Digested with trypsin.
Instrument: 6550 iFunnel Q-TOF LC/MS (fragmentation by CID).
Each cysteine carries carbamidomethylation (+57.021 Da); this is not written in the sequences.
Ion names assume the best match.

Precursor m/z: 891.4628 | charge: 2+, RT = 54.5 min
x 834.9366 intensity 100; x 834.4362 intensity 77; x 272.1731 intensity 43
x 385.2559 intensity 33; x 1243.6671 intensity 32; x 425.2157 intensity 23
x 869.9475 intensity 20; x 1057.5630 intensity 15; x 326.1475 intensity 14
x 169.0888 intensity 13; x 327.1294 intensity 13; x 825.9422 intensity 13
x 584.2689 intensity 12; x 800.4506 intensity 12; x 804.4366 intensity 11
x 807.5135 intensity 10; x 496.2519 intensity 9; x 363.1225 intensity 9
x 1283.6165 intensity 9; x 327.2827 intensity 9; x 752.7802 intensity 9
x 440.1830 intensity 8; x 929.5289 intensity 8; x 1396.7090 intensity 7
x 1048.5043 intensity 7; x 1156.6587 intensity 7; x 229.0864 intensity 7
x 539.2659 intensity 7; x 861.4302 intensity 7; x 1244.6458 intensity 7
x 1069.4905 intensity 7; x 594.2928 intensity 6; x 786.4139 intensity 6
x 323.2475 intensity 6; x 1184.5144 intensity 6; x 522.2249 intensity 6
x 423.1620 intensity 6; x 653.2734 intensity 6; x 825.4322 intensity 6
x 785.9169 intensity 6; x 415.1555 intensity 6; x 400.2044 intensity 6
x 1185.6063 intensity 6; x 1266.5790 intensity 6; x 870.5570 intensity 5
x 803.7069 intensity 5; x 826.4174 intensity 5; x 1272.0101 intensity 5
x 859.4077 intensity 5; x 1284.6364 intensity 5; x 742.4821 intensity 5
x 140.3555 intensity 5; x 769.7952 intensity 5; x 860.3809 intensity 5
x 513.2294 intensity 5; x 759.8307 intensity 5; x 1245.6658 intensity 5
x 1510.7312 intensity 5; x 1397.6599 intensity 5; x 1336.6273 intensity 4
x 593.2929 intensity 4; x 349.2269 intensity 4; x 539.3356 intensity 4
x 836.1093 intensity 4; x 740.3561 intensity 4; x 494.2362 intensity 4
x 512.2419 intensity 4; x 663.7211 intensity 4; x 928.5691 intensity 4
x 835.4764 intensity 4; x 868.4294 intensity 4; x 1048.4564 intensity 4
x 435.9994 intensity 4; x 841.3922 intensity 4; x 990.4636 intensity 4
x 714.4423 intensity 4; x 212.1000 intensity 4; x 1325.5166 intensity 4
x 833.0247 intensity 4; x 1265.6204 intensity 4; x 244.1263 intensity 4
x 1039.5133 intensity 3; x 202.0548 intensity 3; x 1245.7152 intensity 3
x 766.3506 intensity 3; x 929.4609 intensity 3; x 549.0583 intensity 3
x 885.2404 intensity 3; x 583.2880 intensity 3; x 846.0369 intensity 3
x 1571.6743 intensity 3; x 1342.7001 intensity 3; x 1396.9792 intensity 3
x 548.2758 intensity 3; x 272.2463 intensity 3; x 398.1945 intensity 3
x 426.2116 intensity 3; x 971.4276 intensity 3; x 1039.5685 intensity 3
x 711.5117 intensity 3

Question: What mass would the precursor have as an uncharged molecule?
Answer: The m/z less the proton mass (1.00728), all multiplied by 2, is 1780.911 Da.

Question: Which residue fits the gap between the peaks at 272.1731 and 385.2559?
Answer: Gap: 113.0828 | Match: leucine or isoleucine (L/I) | Residue mass: 113.0841

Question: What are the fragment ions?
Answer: {"y(2)": 272.17, "y(3)": 385.26, "y(7)": 800.45, "y(9)": 1057.56, "y(11)": 1243.67, "y(14)(2+)": 785.92, "y(15)(2+)": 834.44, "b(2)": 212.10, "b(3)": 326.15, "b(4)": 440.18, "b(5)": 539.27, "b(10)": 1069.49, "b(13)": 1397.66, "b(14)": 1510.73, "y(9)-18": 1039.57, "y(15)-18(2+)": 825.43, "y(15)-17(2+)": 825.94, "b(4)-17": 423.16, "b(5)-17": 522.22, "internal PNNV": 425.22, "y(14)(2+) isotope": 786.41, "y(15)(2+) isotope": 834.94}

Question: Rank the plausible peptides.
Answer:
1. (carb)-APNNVSVEQSQTVIPR: highly likely, 85%